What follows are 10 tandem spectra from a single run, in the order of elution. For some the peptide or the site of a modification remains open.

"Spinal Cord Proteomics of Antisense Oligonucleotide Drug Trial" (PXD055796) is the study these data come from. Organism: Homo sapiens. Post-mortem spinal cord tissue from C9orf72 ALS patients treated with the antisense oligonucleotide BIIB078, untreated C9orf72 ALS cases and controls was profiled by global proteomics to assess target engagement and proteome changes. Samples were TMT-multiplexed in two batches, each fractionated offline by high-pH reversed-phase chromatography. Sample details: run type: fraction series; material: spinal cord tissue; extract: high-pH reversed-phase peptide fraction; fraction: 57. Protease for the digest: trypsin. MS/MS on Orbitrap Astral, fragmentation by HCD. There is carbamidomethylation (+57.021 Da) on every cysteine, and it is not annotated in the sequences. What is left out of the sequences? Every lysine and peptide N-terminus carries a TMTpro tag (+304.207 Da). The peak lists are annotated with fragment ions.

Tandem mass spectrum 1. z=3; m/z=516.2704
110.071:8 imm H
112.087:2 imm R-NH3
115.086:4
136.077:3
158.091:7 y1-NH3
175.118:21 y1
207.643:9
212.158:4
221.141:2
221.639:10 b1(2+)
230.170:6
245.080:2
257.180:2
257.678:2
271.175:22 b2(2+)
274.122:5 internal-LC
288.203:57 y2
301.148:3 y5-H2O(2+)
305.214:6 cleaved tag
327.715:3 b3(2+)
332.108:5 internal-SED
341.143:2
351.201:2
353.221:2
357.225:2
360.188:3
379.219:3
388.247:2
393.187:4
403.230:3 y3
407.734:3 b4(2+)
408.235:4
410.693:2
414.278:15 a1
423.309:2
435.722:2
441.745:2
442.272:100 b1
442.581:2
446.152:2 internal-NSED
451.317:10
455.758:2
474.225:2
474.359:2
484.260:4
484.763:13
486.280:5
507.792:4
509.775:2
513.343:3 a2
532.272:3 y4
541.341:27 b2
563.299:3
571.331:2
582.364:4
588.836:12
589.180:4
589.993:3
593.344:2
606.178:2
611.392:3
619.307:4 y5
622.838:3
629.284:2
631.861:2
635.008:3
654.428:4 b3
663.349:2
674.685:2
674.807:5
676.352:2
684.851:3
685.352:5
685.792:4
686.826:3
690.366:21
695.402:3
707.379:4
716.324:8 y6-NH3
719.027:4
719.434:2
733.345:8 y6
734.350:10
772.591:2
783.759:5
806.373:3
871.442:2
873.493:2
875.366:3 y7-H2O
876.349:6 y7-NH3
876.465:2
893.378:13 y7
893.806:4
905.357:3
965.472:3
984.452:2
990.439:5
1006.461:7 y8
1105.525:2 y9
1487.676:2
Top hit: HVLCNSEDIR
Posterior probability: 99%
Runners-up: none
Error: -0.0 ppm | Share of listed intensity explained: 57% | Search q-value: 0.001 | From protein: Filamin-A (FLNA, P21333) | Residues: 646-655 | Neutral mass: 1545.789 Da | Residues whose order the peaks leave open: none

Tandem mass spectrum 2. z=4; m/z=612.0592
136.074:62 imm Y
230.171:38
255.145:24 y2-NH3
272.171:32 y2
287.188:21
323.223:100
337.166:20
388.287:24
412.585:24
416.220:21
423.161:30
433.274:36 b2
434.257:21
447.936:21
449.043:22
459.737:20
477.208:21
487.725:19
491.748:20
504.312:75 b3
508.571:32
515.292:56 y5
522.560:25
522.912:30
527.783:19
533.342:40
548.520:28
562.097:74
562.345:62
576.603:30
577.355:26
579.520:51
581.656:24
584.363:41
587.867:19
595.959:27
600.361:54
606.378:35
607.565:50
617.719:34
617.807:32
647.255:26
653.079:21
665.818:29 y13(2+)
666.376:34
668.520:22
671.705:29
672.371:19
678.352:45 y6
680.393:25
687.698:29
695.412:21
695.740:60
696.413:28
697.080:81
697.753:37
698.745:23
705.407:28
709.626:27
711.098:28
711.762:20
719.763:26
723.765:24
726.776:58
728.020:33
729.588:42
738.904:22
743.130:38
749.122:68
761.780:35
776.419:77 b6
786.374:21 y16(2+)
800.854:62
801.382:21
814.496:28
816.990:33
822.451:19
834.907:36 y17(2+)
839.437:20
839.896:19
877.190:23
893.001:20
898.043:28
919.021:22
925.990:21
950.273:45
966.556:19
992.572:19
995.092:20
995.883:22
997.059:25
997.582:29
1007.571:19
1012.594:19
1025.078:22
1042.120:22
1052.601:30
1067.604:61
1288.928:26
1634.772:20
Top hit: AGASGQPPSGPPGTGNEYGVSPR via the M+1 peak
Posterior probability: 90%
Runners-up: none
Share of listed intensity explained: 15% | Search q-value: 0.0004 | From protein: Junctional cadherin 5-associated protein (JCAD, Q9P266) | Residues: 380-402 | Neutral mass: 2444.208 Da (M+1 peak) | Residues whose order the peaks leave open: A1-G2, S4-Q6, P8-G10, P11-E17, G19-S21, P22-R23

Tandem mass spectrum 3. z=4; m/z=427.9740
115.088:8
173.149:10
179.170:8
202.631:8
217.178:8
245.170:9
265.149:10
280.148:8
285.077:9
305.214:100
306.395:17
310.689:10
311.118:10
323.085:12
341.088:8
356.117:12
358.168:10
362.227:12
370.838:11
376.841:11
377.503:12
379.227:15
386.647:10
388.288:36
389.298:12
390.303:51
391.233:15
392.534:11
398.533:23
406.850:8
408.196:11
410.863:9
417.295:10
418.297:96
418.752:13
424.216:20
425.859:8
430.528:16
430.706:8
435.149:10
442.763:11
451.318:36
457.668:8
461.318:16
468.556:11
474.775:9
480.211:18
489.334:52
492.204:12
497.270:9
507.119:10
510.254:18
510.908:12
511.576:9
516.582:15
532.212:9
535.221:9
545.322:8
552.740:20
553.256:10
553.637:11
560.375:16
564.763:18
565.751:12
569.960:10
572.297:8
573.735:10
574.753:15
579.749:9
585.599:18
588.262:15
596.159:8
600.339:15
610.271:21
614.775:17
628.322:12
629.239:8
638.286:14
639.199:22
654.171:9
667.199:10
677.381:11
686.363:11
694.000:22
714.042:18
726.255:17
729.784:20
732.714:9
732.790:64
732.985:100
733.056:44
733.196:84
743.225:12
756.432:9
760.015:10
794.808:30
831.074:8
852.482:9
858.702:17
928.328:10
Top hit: no peptide assigned
Neutral mass: 1707.867 Da

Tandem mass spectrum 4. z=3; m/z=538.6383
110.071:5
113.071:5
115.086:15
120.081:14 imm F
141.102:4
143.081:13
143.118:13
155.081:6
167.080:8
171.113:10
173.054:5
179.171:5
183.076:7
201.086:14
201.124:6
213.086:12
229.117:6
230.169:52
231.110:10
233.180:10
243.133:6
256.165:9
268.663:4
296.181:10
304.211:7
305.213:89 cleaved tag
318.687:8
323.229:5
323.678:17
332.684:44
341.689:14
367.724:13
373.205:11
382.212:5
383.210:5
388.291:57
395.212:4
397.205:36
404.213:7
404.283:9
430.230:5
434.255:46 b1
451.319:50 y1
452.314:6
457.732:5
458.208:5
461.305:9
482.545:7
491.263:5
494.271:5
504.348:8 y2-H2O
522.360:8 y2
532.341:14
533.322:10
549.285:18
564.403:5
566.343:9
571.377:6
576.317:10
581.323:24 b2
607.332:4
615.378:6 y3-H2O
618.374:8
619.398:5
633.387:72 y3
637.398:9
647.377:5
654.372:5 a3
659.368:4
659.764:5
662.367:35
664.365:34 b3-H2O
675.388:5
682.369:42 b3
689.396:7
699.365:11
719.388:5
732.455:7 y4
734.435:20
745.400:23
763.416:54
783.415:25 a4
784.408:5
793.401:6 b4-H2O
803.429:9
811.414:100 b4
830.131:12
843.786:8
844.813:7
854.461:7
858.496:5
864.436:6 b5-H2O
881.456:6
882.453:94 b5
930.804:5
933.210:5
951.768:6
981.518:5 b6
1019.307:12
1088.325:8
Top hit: EFTEAVE[-18.0106]AK
Posterior probability: 90%
Runners-up: none
Error: -1.7 ppm | Share of listed intensity explained: 42% | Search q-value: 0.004 | From protein: Prohibitin 1 (PHB1, P35232) | Residues: 178-186 | Neutral mass: 1612.893 Da | Residues whose order the peaks leave open: none

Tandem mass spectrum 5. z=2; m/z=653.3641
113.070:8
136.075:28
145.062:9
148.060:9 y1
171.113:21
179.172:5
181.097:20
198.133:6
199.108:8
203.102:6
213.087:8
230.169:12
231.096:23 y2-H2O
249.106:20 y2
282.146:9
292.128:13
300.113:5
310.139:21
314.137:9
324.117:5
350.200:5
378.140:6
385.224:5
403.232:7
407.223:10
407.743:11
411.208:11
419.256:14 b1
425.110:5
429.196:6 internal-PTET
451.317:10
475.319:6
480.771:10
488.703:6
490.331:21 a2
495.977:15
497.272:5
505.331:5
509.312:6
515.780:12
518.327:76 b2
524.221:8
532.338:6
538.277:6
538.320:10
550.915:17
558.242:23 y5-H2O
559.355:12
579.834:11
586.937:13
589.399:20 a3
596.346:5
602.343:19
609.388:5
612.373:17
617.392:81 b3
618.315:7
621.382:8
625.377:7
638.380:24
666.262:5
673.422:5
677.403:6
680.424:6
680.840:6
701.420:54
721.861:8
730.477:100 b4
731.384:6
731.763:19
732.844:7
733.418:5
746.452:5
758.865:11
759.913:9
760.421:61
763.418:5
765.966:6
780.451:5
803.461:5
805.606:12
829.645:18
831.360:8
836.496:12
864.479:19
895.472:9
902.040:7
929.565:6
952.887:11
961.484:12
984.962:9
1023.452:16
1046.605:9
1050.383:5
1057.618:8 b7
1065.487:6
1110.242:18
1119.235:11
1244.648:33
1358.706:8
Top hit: NVVLPTETE
Posterior probability: 99%
Runners-up: none
Error: -0.9 ppm | Share of listed intensity explained: 29% | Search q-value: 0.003 | From protein: Microtubule-associated protein 4 (MAP4, P27816) | Residues: 333-341 | Neutral mass: 1304.714 Da | Residues whose order the peaks leave open: P5-E7

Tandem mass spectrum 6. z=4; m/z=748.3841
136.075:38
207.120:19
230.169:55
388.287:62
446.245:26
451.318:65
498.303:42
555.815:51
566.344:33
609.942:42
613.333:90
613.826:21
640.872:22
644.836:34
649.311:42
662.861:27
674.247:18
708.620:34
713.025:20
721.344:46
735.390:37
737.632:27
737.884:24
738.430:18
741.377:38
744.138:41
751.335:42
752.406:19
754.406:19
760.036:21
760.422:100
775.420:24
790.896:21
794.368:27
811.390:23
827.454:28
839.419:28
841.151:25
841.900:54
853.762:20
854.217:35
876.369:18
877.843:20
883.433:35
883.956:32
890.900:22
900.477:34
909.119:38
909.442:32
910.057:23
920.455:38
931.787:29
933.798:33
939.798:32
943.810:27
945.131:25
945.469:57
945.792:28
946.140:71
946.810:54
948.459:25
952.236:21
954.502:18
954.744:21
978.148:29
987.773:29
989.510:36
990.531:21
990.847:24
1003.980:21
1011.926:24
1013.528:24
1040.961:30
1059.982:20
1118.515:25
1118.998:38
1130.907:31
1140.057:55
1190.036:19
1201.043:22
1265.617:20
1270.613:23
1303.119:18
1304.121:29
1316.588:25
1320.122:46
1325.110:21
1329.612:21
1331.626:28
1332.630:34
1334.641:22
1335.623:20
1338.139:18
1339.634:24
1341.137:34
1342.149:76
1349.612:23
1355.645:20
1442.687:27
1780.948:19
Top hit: unidentified
Neutral mass: 2989.507 Da

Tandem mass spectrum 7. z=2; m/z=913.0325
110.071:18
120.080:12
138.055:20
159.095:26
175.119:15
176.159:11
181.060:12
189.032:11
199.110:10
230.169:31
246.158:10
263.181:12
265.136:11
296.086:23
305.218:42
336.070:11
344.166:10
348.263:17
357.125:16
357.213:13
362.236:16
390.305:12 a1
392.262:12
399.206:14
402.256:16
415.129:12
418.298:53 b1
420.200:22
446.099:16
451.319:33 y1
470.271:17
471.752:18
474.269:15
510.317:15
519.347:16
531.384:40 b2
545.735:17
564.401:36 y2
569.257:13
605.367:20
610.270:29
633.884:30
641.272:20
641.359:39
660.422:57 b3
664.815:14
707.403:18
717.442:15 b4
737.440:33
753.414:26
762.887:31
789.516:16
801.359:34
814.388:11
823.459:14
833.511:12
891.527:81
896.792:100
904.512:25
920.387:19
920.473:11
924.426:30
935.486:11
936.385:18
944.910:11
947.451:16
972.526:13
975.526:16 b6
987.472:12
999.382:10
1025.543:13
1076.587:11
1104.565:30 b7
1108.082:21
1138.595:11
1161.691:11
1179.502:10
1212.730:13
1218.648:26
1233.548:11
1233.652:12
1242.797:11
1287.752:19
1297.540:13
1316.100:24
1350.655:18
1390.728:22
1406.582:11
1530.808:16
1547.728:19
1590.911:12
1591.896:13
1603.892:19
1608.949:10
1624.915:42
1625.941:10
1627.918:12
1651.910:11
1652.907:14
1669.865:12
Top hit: LLEGEEERLK via the M+1 peak
Posterior probability: 85%
Runners-up: none
Share of listed intensity explained: 15% | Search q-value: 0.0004 | Neutral mass: 1824.050 Da (M+1 peak) | Residues whose order the peaks leave open: none

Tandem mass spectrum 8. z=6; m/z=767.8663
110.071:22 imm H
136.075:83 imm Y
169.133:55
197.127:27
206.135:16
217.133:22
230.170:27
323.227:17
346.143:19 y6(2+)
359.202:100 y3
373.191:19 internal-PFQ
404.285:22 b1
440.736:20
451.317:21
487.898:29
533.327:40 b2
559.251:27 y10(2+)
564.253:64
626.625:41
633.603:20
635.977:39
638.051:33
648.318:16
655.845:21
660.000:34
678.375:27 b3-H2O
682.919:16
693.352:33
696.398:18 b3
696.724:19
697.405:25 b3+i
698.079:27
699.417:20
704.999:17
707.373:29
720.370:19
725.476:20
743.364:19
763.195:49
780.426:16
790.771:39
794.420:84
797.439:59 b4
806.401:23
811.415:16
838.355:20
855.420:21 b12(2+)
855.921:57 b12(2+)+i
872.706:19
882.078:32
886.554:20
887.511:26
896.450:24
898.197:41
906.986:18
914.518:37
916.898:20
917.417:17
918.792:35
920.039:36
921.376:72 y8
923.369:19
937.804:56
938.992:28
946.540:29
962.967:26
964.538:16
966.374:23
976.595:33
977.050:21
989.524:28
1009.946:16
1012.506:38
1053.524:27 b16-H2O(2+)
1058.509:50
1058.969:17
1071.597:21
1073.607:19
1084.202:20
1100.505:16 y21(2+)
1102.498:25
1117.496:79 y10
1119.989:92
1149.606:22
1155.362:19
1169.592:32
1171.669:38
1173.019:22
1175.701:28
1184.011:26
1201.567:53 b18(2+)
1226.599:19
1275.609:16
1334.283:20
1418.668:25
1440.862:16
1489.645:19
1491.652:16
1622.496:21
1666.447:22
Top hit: VEYTPYEEGLHSVDVTYDGSPVPSSPFQVPVTEGCDPSR via the M+1 peak
Posterior probability: 90%
Runners-up: none
Share of listed intensity explained: 26% | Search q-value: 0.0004 | From protein: Filamin-A (FLNA, P21333) | Residues: 1319-1357 | Neutral mass: 4601.154 Da (M+1 peak) | Residues whose order the peaks leave open: P5-S12, V13-D18, G19-V29, P30-V31, T32-E33, G34-D36, P37-R39

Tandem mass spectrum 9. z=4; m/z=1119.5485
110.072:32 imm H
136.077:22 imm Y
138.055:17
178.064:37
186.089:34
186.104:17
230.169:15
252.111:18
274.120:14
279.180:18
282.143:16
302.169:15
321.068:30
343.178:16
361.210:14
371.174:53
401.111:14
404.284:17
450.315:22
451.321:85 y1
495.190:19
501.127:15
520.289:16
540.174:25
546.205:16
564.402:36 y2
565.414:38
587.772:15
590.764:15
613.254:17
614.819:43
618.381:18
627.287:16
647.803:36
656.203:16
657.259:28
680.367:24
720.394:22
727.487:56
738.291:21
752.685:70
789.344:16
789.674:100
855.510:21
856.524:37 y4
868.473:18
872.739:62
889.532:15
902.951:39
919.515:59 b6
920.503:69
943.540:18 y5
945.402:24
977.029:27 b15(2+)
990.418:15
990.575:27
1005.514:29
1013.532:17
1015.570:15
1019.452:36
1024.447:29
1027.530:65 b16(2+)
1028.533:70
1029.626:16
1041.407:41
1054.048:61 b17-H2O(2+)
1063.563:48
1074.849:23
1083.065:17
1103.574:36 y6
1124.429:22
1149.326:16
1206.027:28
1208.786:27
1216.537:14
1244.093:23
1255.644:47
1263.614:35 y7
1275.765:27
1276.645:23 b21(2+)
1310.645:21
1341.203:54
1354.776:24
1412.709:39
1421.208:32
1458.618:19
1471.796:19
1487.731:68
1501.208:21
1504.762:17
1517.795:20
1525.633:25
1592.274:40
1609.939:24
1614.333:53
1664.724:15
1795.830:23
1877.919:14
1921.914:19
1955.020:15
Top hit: ESIDGLPETLVLEDHTAIGQEQCCPICCSEYIK via the M+2 peak
Posterior probability: 85%
Runners-up: none
Share of listed intensity explained: 18% | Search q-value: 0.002 | From protein: E3 ubiquitin-protein ligase Praja-2 (PJA2, O43164) | Residues: 611-643 | Neutral mass: 4474.165 Da (M+2 peak) | Residues whose order the peaks leave open: E1-L6, P7-H15, A17-E21, Q22-I26, E30-Y31

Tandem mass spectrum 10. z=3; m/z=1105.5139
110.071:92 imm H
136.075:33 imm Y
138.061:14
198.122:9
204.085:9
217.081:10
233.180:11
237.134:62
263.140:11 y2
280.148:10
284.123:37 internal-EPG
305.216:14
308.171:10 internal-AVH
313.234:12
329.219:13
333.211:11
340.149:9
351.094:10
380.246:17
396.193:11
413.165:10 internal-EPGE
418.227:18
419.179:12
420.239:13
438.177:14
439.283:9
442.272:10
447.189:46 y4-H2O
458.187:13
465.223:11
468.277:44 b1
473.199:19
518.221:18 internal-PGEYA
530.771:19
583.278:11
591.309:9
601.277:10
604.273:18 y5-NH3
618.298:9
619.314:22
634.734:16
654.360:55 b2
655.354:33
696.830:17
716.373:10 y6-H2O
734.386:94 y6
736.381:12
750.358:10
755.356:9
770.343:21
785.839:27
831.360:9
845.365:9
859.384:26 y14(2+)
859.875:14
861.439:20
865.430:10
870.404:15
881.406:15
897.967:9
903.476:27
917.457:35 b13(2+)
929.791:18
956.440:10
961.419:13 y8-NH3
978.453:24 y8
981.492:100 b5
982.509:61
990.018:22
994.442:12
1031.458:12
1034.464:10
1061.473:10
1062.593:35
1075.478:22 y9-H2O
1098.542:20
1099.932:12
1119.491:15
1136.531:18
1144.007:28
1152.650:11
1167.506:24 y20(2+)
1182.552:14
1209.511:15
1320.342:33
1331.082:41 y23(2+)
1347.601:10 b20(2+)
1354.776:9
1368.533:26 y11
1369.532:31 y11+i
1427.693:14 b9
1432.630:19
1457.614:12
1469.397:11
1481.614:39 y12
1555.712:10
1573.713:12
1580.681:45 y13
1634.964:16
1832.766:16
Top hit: YWPTEPGEYAVHVICDDEDIRDSPF
Posterior probability: 99%
Runners-up: none
Error: +0.0 ppm | Share of listed intensity explained: 45% | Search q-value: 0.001 | From protein: Filamin-C (FLNC, Q14315) | Residues: 630-654 | Neutral mass: 3313.520 Da | Residues whose order the peaks leave open: P3-E5, P6-Y9, A10-V11, C15-D17, E18-D19, R21-S23, P24-F25